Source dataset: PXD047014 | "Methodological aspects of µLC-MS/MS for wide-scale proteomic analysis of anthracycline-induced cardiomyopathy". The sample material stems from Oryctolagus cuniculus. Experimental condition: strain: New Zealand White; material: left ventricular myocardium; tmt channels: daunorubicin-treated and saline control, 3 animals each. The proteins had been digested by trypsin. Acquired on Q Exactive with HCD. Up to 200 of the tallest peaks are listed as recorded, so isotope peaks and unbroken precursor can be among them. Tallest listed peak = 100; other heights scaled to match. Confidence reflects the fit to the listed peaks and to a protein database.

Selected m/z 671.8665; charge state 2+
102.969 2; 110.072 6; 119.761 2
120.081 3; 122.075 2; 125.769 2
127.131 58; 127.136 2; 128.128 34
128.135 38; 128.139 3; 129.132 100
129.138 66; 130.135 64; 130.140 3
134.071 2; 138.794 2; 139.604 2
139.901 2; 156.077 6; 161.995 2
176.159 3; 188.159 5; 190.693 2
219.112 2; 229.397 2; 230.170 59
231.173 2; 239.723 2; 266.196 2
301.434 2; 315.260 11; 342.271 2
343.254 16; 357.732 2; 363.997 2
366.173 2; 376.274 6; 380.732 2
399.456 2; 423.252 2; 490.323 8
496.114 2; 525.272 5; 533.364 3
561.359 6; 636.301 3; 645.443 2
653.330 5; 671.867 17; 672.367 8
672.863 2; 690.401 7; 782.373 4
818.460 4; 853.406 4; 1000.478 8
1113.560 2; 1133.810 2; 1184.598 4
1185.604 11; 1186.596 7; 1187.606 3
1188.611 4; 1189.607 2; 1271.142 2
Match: (+229.16)-LFAEQC(+45.99)K(+229.16) 99%
Molecular formula: C54[13C]8H101N11[15N]2O15S2
Calculated mass: 1341.7191 Da
Explained intensity: 85%
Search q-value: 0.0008
From protein: NAD(P) transhydrogenase, mitochondrial (NNT, A0A5F9CG18)
Species: Oryctolagus cuniculus
Assignments: 376.274 is y1 +K(+229.16), 525.272 is y2 +C(+45.99), 653.330 is y3 +Q, 782.373 is y4 +E, 853.406 is y5 +A, 1000.478 is y6 +F, 343.254 is b1 +(+229.16)-L, 490.323 is b2 +F, 561.359 is b3 +A, 690.401 is b4 +E, 818.460 is b5 +Q, 636.301 is y3-NH3, 315.260 is a1, 533.364 is a3, 671.867 is parent(2+), 120.081 is F immonium, 230.170 is intact tag, 127.131 is reporter ion, 127.136 is reporter ion, 128.128 is reporter ion, 128.135 is reporter ion, 128.139 is reporter ion, 129.132 is reporter ion, 129.138 is reporter ion, 130.135 is reporter ion, 130.140 is reporter ion, 231.173 is intact tag isotope, 672.367 is parent(2+) isotope, 672.863 is parent(2+) 2nd isotope